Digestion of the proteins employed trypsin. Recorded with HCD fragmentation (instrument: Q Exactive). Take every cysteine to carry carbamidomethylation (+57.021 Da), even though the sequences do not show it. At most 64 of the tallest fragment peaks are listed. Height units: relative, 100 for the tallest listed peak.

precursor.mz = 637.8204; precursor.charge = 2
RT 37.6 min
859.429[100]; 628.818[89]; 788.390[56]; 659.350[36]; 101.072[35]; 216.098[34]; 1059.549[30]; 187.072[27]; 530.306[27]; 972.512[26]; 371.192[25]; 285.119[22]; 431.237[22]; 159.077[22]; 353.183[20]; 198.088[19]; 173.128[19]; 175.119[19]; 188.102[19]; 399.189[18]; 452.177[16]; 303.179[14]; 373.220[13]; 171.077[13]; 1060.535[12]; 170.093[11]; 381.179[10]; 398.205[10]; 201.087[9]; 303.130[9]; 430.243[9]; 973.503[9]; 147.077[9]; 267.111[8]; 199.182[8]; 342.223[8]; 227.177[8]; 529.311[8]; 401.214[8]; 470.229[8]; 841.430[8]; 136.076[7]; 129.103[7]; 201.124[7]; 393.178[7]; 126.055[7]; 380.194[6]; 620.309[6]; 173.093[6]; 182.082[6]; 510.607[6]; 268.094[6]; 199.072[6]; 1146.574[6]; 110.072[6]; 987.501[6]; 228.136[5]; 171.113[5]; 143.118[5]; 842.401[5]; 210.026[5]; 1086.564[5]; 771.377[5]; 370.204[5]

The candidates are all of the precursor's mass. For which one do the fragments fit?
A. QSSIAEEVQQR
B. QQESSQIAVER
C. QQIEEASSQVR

Answer: A

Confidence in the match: 0.99
Fragment assignments:
101.072 → a1
173.093 → internal AE-28
173.128 → internal SI-28
175.119 → y1
188.102 → a2
198.088 → b2-18
199.072 → b2-17
201.087 → internal AE
201.124 → internal SI
216.098 → b2
228.136 → internal VQ
285.119 → b3-18
303.130 → b3
303.179 → y2
398.205 → b4-18
399.189 → b4-17
431.237 → y3
470.229 → b5-17
530.306 → y4
628.818 → precursor-18^2+
659.350 → y5
788.390 → y6
842.401 → y7-17
859.429 → y7
972.512 → y8
1059.549 → y9
1146.574 → y10